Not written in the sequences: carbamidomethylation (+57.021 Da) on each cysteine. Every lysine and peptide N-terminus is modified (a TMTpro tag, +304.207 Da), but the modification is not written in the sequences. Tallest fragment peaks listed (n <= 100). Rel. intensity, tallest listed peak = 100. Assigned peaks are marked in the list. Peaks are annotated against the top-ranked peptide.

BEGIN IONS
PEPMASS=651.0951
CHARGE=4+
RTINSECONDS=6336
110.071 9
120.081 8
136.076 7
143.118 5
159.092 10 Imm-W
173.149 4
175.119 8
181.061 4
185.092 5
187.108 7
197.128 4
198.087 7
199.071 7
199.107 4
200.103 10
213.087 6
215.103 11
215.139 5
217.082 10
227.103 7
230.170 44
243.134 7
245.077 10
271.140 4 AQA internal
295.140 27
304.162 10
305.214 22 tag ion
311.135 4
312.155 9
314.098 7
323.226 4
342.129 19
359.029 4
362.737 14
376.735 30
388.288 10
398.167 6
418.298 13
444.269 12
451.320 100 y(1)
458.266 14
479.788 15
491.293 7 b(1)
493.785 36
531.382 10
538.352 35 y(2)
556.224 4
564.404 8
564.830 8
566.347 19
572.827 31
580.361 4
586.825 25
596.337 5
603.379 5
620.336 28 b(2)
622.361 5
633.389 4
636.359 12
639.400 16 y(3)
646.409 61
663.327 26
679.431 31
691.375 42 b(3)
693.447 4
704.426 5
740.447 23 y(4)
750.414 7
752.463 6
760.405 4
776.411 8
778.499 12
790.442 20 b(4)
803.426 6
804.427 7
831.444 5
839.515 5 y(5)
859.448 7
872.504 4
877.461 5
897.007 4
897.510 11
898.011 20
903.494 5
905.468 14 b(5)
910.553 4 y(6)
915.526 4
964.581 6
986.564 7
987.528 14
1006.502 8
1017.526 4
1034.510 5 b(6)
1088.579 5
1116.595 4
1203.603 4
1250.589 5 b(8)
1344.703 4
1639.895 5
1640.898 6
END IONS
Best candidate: WEAVDESELEAQAVTTSK
Assignment confidence: 99%
Monoisotopic mass: 2600.3467 Da; Mass error: +1.8 ppm; Intensity explained: 28%; Backbone bonds with an ion: 13 of 17; Measured neutral mass: 2600.351 Da; Stretches of unproven order: S7-E8, L9-Q12

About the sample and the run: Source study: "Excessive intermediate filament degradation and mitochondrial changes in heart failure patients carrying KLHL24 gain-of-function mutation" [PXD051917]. In terms of species, the sample is from Homo sapiens. Digestion of the proteins employed trypsin. Fragmentation: HCD; instrument: Orbitrap Exploris 480.